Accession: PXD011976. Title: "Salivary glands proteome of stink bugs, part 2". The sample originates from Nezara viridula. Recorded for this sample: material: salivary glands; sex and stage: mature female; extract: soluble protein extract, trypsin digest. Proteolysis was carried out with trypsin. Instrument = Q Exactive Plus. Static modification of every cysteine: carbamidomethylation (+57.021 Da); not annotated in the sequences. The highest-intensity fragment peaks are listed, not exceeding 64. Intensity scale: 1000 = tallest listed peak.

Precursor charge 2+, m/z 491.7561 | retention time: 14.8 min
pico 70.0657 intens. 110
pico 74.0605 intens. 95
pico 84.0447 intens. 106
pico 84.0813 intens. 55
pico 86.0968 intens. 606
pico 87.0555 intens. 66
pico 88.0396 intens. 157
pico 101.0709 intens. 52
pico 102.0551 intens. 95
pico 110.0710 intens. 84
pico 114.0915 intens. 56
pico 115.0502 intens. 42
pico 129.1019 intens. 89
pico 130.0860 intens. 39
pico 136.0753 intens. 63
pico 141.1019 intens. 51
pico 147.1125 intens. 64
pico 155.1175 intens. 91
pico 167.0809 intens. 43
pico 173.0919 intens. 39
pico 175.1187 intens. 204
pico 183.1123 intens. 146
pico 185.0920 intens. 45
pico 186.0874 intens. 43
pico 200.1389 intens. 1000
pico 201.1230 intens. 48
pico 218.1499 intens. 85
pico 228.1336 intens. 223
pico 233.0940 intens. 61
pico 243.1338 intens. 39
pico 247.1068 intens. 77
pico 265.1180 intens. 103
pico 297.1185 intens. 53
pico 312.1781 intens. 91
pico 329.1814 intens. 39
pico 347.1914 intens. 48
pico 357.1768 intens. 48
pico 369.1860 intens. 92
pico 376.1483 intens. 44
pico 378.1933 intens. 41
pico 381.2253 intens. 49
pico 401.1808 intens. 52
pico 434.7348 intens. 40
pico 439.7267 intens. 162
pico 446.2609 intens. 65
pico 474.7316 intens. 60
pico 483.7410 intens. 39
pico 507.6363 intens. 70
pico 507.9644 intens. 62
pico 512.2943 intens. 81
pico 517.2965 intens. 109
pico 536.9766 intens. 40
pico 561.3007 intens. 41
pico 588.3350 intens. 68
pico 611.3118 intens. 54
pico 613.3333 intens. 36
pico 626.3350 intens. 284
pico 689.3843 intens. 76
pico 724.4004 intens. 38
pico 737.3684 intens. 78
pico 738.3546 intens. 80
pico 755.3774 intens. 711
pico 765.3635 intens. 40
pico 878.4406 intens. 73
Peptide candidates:
  NIENSLHR, very strong
Formula: C40H67N15O14
Theoretical neutral mass: 981.4992 Da
Intensity explained: 61%
Protein match: Uncharacterized protein (NEZAVI_LOCUS9115, A0A9P0HDC6)
Taxon: Nezara viridula
Measured neutral mass: 981.498 Da
Ions assigned:
- Imm-E-H2O, 84.0447
- Imm-L/I, 86.0968
- a1+, 87.0555
- Imm-E, 102.0551
- Imm-H, 110.0710
- y1+, 175.1187
- int. SL-H2O, 183.1123
- a2+, 200.1389
- int. SL, 201.1230
- b2+, 228.1336
- int. IE, 243.1338
- y2+, 312.1781
- a3+, 329.1814
- b3+, 357.1768
- y6-H2O++, 369.1860
- y6++, 378.1933
- y7++, 434.7348
- y4+, 512.2943
- y5+, 626.3350
- y6-H2O+, 737.3684
- y6-NH3+, 738.3546
- y6+, 755.3774
Apparently also in the isolation window: EYTAAVEAK (2+, m/z 491.25): y1+ 147.1125, y2+ 218.1499, y3+ 347.1914, y4+ 446.2609, y5+ 517.2965, y6+ 588.3350, y7+ 689.3843